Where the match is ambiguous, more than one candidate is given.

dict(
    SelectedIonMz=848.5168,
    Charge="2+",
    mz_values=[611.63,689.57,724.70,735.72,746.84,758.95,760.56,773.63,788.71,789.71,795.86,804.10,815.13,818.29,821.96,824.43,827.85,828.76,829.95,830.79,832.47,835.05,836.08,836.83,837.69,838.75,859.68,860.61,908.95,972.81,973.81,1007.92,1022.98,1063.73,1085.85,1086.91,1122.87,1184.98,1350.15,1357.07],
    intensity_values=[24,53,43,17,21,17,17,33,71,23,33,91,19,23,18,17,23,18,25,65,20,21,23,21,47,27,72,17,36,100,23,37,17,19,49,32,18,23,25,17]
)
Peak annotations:
611.63,b6+
689.57,y6+
724.70,b7+
735.72,y14++
788.71,y7+
789.71,y7+ 13C
837.69,b8+
838.75,b8+ 13C
859.68,y8+
860.61,y8+ 13C
908.95,b9+
972.81,y9+
973.81,y9+ 13C
1007.92,b10+
1085.85,y10+
1086.91,y10+ 13C
1122.87,b11+
1184.98,y11+
1350.15,b13+
1357.07,y13+
Possible peptides:
1. ILLGDVILAVDNLSIK, 0.99
Mods: none | Formula: C78H138N18O23 | Calculated mass: 1695.0182 Da | Mass error: +0.5 ppm | Share of listed intensity explained: 58% | Cleavages seen: 10 of 15 | Precursor neutral mass: 1695.019 Da | Cleavage: one end was not made by the enzyme | Order not shown by the fragments: G4-D5, N12-L13, S14-K16

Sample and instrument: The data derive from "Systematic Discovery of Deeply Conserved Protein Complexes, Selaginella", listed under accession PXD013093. This one is from Selaginella moellendorffii. Conditions of this sample: run type: fraction series; material: green tissue; extract: native protein extract, size exclusion chromatography; fraction: SEC fraction 26. Proteolytic enzyme: trypsin. Spectrometer: Orbitrap Fusion Lumos. Low-resolution MS/MS; allow 0.5 m/z on fragment masses.